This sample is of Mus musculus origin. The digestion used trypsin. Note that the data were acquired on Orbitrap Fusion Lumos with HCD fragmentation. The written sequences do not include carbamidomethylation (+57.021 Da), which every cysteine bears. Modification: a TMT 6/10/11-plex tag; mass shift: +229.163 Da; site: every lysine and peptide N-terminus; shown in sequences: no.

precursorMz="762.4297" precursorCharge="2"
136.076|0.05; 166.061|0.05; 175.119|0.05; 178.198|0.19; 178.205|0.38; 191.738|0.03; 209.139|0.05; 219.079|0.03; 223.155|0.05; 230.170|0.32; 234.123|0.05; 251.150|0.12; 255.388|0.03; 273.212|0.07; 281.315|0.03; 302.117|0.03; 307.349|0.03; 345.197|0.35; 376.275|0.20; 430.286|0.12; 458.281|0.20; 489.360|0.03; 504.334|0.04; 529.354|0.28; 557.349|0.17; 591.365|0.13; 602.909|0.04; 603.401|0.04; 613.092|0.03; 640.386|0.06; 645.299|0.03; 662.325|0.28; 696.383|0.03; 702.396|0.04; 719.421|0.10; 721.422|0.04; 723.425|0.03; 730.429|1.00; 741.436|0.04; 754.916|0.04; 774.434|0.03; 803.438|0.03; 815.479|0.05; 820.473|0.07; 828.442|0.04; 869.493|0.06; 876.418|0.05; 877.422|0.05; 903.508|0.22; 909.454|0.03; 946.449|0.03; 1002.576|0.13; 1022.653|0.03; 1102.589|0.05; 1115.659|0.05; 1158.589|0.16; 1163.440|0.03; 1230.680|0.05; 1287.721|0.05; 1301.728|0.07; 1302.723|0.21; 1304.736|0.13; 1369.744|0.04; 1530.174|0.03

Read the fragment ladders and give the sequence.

From precursor m/z 762.4297 and charge 2+, the neutral mass comes to 1522.845 Da.

Series: y; read from: C-terminus; start: water plus a proton (19.018):
y1 376.275: +357.257 = K(+229.16)
y2 504.334: +128.059 = Q
y3 591.365: +87.031 = S
y4 719.421: +128.056 = Q
y5 820.473: +101.052 = T
Mass difference, last y ion to MH+: 703.38 = an unassigned stretch

b series | from N-terminus | start H+ (1.007):
b1 345.197: +344.190 = D with the terminal +229.16
b2 458.281: +113.084 = L/I
b3 557.349: +99.068 = V

Between the cleavages of b 557.349 and y 820.473, by the precursor mass: 147.04 = M(+15.99)

Matched to DIVM[+15.9949]TQSQK, 1522.843 Da calc. The mass differences alone cannot distinguish L from I.

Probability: 99%
Marked peaks:
230.170: tag ion
345.197: b(1)+
376.275: y(1)+
430.286: a(2)+
458.281: b(2)+
504.334: y(2)+
529.354: a(3)+
557.349: b(3)+
591.365: y(3)+
640.386: b(4)-CH4SO+
702.396: y(4)-NH3+
719.421: y(4)+
730.429: parent-CH4SO++
741.436: b(5)-CH4SO+
803.438: y(5)-NH3+
820.473: y(5)+
869.493: b(6)-CH4SO+
903.508: y(6)-CH4SO+
1002.576: y(7)-CH4SO+
1115.659: y(8)-CH4SO+